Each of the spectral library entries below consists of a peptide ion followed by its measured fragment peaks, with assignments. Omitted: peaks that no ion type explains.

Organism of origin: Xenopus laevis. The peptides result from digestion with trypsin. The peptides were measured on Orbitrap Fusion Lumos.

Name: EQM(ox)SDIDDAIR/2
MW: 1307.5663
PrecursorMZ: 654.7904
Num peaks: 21
102.055 164 a1
129.112 52 R immonium
175.119 727 y1
207.079 149 internal M(ox)S-CO
217.065 59 internal M(ox)S-H2O
229.120 65 internal DI
235.074 211 internal M(ox)S
240.098 999 b2-H2O
258.108 350 b2
288.202 106 y2
350.103 74 internal M(ox)SD
359.240 400 y3
387.134 702 b3-H2O
474.267 291 y4
589.193 91 b5-H2O
589.294 661 y5
702.376 423 y6
817.403 263 y7
904.435 538 y8
987.473 202 y9-CH4SO
1051.471 192 y9
P(correct): 99%

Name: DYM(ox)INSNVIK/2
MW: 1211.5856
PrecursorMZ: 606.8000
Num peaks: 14
129.102 259 y1-H2O
130.086 168 y1-NH3
136.075 280 Y immonium
147.112 419 y1
202.082 98 internal NS
251.102 999 a2
260.197 166 y2
279.098 269 b2
316.127 91 internal NSN
426.133 396 b3
560.339 123 y5
674.378 370 y6
787.468 255 y7
934.494 114 y8
P(correct): 99%

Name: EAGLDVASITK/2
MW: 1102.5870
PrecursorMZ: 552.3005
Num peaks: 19
102.055 135 a1
129.102 160 y1-H2O
147.112 230 y1
173.092 582 a2
183.076 523 b2-H2O
201.086 177 b2
240.098 137 b3-H2O
248.160 362 y2
258.108 223 b3
286.140 350 internal GLD
353.181 98 b4-H2O
361.246 120 y3
399.220 101 internal LDVA
448.276 298 y4
468.210 331 b5-H2O
519.313 549 y5
618.380 396 y6
733.406 999 y7
903.513 462 y9
P(correct): 99%

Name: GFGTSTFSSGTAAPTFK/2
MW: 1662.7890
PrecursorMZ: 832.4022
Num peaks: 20
120.080 226 F immonium
131.081 89 internal GT-CO
147.112 98 y1
159.076 87 internal GT
177.102 353 a2
205.097 363 b2
262.119 100 b3
294.183 206 y2
345.154 142 b4-H2O
363.166 124 b4
474.273 101 y4-H2O
492.281 999 y4
563.322 226 y5
634.358 109 y6
792.419 234 y8
879.456 373 y9
966.488 609 y10
1113.554 482 y11
1214.594 218 y12
1301.625 314 y13
P(correct): 99%

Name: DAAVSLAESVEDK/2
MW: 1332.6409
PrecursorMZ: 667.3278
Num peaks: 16
159.076 155 a2
187.071 696 b2
187.107 67 internal VS
258.108 999 b3
262.140 58 y2
329.182 121 a4
357.176 162 b4
373.172 75 y3-H2O
391.178 52 y3
577.286 129 y5
706.325 156 y6
777.364 354 y7
890.447 214 y8
959.463 66 y9-H2O
977.479 879 y9
1076.551 196 y10
P(correct): 99%